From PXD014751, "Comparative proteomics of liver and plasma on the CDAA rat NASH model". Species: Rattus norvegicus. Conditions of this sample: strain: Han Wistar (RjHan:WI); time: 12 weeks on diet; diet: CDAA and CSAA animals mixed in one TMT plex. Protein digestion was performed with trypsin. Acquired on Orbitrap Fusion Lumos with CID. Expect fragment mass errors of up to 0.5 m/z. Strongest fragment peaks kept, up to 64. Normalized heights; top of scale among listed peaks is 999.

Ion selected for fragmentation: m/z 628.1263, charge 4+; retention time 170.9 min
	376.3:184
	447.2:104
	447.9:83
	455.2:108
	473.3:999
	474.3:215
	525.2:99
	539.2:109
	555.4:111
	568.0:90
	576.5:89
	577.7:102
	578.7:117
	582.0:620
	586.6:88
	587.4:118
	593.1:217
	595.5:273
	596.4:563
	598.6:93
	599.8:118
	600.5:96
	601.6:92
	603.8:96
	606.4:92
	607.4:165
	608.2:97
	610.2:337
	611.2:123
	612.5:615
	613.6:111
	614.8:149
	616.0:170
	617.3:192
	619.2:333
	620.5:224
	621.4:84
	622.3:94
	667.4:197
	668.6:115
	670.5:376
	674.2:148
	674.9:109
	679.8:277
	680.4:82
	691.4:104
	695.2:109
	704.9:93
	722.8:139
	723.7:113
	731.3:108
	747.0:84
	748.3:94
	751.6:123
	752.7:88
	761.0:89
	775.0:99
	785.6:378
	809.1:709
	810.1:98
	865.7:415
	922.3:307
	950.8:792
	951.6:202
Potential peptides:
- (+229.16)-LYK(+229.16)WLPQNDLLGHPK(+229.16) (confidence 50%)
- (+229.16)-LYK(+229.16)WIPQNDLLGHPK(+229.16) (confidence 50%)
The sequence fits with Ile and with Leu.
Measured neutral mass: 2508.476 Da
Fragment matches (first sequence):
* 376.3 = y1
* 473.3 = y2
* 474.3 = y2 13C
* 582.0 = b5++
* 610.2 = y3
* 611.2 = y3 13C
* 667.4 = y4
* 751.6 = b8++
* 809.1 = b9++
* 865.7 = b10++
* 922.3 = b11++
* 950.8 = b12++